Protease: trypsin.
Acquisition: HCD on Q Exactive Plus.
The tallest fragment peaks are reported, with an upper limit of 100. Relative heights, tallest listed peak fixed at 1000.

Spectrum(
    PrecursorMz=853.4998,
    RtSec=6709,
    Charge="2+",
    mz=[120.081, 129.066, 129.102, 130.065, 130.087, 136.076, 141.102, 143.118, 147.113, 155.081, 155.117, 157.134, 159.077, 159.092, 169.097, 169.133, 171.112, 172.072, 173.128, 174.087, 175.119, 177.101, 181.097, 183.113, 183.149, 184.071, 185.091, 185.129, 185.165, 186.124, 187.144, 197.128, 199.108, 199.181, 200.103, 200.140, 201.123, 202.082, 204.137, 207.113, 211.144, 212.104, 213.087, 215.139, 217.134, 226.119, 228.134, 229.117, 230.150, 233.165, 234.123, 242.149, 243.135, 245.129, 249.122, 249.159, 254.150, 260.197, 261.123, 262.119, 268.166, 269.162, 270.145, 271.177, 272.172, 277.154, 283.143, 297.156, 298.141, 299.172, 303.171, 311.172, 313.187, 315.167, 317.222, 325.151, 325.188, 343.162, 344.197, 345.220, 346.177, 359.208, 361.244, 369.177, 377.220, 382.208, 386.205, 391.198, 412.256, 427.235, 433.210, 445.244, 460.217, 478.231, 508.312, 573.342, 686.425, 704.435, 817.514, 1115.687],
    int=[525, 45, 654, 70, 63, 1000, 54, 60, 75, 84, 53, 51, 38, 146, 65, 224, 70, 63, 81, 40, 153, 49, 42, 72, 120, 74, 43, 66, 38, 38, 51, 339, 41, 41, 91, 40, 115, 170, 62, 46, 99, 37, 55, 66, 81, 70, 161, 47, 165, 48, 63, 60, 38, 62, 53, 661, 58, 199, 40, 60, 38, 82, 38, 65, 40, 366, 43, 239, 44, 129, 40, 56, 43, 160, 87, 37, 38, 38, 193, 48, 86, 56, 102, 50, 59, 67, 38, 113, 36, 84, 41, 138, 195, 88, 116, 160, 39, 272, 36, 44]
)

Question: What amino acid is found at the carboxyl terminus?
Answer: L/I (leucine or isoleucine).

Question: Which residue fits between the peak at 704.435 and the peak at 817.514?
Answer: It works out to 113.079, which fits leucine or isoleucine (L/I) (residue mass 113.084).

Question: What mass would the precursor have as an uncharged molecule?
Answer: 1704.985 Da, i.e. (m/z − 1.00728) × 2.

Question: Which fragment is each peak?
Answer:
* 260.197 = y2
* 361.244 = y3
* 508.312 = y4
* 704.435 = y6
* 817.514 = y7
* 1115.687 = y11
* 277.154 = b2
* 391.198 = b3
* 478.231 = b4
* 686.425 = y6-H2O
* 460.217 = b4-H2O
* 249.159 = a2
* 200.103 = int(AGA)
* 228.134 = int(GAV)
* 242.149 = int(IAG)
* 297.156 = int(INS-H2O)
* 299.172 = int(AGAV)
* 313.187 = int(IAGA)
* 315.167 = int(INS)
* 344.197 = int(PVF)
* 359.208 = int(FTK-H2O)
* 377.220 = int(FTK)
* 386.205 = int(NSIA)
* 445.244 = int(PVFT)
* 573.342 = int(PVFTK)
* 120.081 = Imm-F
* 136.076 = Imm-Y

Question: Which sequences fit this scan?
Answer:
1. YINSIAGAVIPVFTKL (confidence 99%)

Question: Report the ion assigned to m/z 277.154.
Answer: m/z 277.154 is b2: the first 2 residues (YI), charge 1+.

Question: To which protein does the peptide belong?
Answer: Ammonia monooxygenase subunit B (SAMN05216334_10989, A0A1H5UXP0, Nitrosomonas ureae), residues 405 to 420 (not unique: other genes encoding it, 4).

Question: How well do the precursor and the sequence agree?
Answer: That is an error of +2.1 ppm, since the calculated m/z is 853.4980.